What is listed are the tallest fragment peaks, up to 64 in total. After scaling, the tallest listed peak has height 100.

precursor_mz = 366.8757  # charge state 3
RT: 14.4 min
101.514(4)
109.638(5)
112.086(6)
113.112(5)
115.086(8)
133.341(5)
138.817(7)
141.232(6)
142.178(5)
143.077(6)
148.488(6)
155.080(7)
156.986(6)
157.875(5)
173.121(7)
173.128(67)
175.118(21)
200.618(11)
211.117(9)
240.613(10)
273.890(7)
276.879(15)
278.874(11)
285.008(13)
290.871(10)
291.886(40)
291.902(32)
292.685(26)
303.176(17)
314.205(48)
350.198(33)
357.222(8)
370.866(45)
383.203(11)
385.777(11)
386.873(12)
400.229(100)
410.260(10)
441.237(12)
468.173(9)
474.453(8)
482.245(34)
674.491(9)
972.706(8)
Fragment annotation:
175.12: y1 +R
303.18: y3 +GA
400.23: y4 +P
200.62: y4^2
357.22: b3 +SIR
292.69: b5^2 +AR
350.20: b6^2 +D
383.20: y4-NH3
441.24: y8-NH3^2
173.13: a2
155.08: int PG
112.09: imm R-NH3
Call: SIRARDPGAR, 0.99
PTMs: none
Calculated mass: 1097.6054 Da
Precursor mass error: -0.1 ppm
Explained intensity: 44%
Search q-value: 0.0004
Stretches of unproven order: S1-R3, A4-R5, G8-A9

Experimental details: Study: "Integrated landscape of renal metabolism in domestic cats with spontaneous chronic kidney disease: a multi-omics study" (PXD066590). Organism of origin: Felis catus. Recorded for this sample: material: kidney cortex. Proteolytic enzyme: trypsin. The instrument was Orbitrap Fusion Lumos.